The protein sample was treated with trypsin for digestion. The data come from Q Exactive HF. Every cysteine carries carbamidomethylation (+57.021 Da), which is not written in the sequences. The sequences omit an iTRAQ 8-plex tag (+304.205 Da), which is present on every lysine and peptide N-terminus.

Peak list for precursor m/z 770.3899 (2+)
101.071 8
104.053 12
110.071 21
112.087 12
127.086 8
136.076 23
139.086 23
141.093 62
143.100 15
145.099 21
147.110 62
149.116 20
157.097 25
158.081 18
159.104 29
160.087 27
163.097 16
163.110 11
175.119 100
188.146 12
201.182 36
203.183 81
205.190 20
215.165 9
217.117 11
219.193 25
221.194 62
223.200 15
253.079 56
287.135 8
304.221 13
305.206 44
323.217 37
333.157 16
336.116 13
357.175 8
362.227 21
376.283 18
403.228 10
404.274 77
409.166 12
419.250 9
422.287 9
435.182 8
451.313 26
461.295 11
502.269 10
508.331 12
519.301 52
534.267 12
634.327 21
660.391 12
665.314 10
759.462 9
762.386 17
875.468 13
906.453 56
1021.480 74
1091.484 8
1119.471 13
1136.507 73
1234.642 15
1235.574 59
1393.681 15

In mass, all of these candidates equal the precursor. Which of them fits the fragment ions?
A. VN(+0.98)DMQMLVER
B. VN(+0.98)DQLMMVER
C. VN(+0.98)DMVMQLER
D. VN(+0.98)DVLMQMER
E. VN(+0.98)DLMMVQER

It's B: VN(+0.98)DQLMMVER. The number of matched b and y ions is 8 for A, 13 for B, 7 for C, 7 for D and 7 for E.

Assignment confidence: 99%
Peak annotations:
175.119 y1
404.274 b1
1021.480 y8
1136.507 y9
906.453 y7
519.301 b2
634.327 b3
376.283 a1
762.386 b4
333.157 y5++
875.468 b5
1119.471 y9-NH3
112.087 R-NH3 immonium
534.267 y4
104.053 M immonium
502.269 b2-NH3
665.314 y5
403.228 y3
101.071 Q immonium
287.135 y2-NH3
357.175 internal DQL